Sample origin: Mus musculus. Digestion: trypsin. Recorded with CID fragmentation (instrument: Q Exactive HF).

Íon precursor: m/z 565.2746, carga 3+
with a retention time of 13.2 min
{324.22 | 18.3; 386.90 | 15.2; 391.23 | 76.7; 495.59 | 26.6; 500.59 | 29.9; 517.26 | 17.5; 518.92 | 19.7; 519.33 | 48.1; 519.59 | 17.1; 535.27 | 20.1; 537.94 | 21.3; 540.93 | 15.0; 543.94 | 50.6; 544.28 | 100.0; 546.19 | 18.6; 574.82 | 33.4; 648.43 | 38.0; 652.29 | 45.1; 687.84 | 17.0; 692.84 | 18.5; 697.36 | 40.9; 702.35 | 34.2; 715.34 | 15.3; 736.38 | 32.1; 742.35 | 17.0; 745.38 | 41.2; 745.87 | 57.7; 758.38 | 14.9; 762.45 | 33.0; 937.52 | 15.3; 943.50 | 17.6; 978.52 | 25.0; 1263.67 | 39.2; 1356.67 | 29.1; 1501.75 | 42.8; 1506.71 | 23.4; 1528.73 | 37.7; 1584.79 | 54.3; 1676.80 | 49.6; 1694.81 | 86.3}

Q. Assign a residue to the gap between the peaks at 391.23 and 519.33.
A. A residue mass of 128.09, that of lysine (K), matches the observed gap of 128.10.

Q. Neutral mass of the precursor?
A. Taking the proton mass 1.00728 off the m/z and then multiplying by 3 gives 1692.802 Da.

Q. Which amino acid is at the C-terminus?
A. K, that is, lysine.

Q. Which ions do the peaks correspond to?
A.
- 391.23: y3 +PFK
- 519.33: y4 +K
- 324.22: y5++ +K
- 762.45: y6 +D
- 978.52: y8 +SE
- 574.82: y10++ +GL
- 1263.67: y11 +D
- 745.38: y13++ +PE
- 546.19: b4
- 652.29: b11++
- 687.84: y12-H2O++
- 736.38: y13-H2O++
- 543.94: precursor-CH4SO+++
- 745.87: y13++ isotope

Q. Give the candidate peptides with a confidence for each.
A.
1. [+57.0215]-M[+15.9949]PEDGLSEDKKPFK (0.90)

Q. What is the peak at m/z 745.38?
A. You are looking at y13++ at m/z 745.38, which corresponds to the last 13 residues (PEDGLSEDKKPFK), charge 2+.

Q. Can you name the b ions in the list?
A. b4 and b11.

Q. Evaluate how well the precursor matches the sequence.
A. Theoretical m/z 565.2749; mass error -0.5 ppm.

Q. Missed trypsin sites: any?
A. Number missed: 1, directly after K10.